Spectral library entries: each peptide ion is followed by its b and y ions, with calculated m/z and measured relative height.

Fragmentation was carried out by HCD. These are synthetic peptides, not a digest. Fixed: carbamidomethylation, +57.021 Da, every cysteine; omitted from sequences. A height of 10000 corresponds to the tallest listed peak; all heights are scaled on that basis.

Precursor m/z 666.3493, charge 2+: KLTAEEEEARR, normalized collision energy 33
175.119 = 10000 <y1>
1157.580 = 5806 <b10>
602.302 = 4861 <y10++>
545.760 = 4438 <y9++>
402.257 = 3792 <y3>
930.441 = 3242 <b8>
660.342 = 2360 <y5>
1090.512 = 2227 <y9>
395.196 = 1802 <y6++>
789.385 = 1774 <y6>
543.314 = 1284 <b5>

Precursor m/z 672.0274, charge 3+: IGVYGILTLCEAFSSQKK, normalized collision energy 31
872.951 = 10000 <y15++>
791.419 = 8638 <y14++>
171.113 = 5669 <b2>
706.366 = 5518 <y12++>
950.995 = 5098 <y17++>
270.181 = 4424 <b3>
1084.509 = 4146 <y9>
1298.641 = 3508 <y11>
649.824 = 2444 <y11++>
577.330 = 2429 <y5>
924.479 = 2111 <y8>
1197.593 = 2107 <y10>
724.399 = 2043 <y6>
795.436 = 2041 <y7>
1411.725 = 2006 <y12>
762.908 = 1869 <y13++>
922.485 = 1841 <y16++>
147.113 = 1760 <y1>
599.300 = 1242 <y10++>
542.758 = 1191 <y9++>
603.350 = 1033 <b6>
275.208 = 743 <y2>
433.245 = 691 <b4>
403.266 = 443 <y3>
934.485 = 414 <b17++>

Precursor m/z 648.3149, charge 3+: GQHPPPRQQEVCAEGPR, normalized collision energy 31
810.899 = 10000 <y14++>
762.373 = 1383 <y13++>
323.146 = 1368 <b3>
879.429 = 657 <y15++>
329.193 = 257 <y3>
713.846 = 230 <y12++>
186.087 = 123 <b2>
788.372 = 99 <y7>
689.304 = 87 <y6>
175.119 = 65 <y1>
578.286 = 57 <b10++>
420.199 = 28 <b4>
807.876 = 27 <b14++>
627.821 = 22 <b11++>
529.273 = 16 <y5>
385.706 = 14 <b7++>

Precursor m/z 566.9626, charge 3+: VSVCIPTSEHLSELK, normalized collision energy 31
570.798 = 10000 <y10++>
1140.589 = 6748 <y10>
187.108 = 2340 <b2>
627.340 = 1848 <y11++>
260.197 = 1156 <y2>
707.356 = 872 <y12++>
942.489 = 828 <y8>
1043.537 = 687 <y9>
726.414 = 554 <y6>
147.113 = 517 <y1>
522.272 = 491 <y9++>
476.271 = 467 <y4>
589.356 = 457 <y5>
1253.674 = 380 <y11>
446.207 = 287 <b4>
756.890 = 268 <y13++>
471.748 = 255 <y8++>
855.457 = 245 <y7>
800.406 = 241 <y14++>
757.391 = 160 <b7>
363.711 = 153 <y6++>
1413.704 = 136 <y12>
286.176 = 101 <b3>
389.239 = 76 <y3>
559.291 = 61 <b5>